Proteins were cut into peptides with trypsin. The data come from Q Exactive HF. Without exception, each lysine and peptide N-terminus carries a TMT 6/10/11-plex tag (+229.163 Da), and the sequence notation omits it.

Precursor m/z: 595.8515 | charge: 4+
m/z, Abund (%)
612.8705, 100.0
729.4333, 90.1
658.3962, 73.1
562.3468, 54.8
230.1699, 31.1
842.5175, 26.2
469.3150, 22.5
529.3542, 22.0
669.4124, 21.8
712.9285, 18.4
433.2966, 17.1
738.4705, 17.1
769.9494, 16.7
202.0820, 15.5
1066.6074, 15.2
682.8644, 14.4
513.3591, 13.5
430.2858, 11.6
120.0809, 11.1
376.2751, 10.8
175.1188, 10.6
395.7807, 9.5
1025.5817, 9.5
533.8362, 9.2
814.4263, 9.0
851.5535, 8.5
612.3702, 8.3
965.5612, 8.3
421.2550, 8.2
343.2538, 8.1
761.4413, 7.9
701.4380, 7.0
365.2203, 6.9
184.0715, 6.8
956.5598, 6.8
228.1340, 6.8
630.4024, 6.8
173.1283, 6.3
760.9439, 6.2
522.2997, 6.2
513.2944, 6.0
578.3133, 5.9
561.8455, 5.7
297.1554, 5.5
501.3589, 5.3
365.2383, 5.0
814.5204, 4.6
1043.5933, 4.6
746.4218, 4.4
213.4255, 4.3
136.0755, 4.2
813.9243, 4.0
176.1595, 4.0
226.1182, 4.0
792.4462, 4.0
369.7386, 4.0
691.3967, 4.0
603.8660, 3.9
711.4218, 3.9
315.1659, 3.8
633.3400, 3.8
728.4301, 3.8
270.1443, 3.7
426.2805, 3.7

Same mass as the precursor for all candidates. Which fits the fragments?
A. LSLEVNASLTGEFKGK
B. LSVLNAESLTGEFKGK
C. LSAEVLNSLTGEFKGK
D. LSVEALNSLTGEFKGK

(D)
Matched b and y fragment ions: 13 for A, 14 for B, 16 for C and 18 for D.

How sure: 99%
Fragment matches:
y7++: 612.8705
b5: 729.4333
b4: 658.3962
y6++: 562.3468
intact tag: 230.1699
b6: 842.5175
y4++: 469.3150
b3: 529.3542
y8++: 669.4124
y9++: 712.9285
y2: 433.2966
y10++: 769.9494
internal NS: 202.0820
b2: 430.2858
imm. F: 120.0809
y1: 376.2751
y3++: 395.7807
b8-H2O: 1025.5817
y5++: 533.8362
b14-H2O++: 965.5612
b1: 343.2538
y10-NH3++: 761.4413
a5: 701.4380
internal NS-H2O: 184.0715
b7: 956.5598
internal LN: 228.1340
a4: 630.4024
y10-H2O++: 760.9439
internal LNS-H2O: 297.1554
a3: 501.3589
a6: 814.5204
b8: 1043.5933
internal GEFK: 691.3967
y7-H2O++: 603.8660
b5-H2O: 711.4218
internal LNS: 315.1659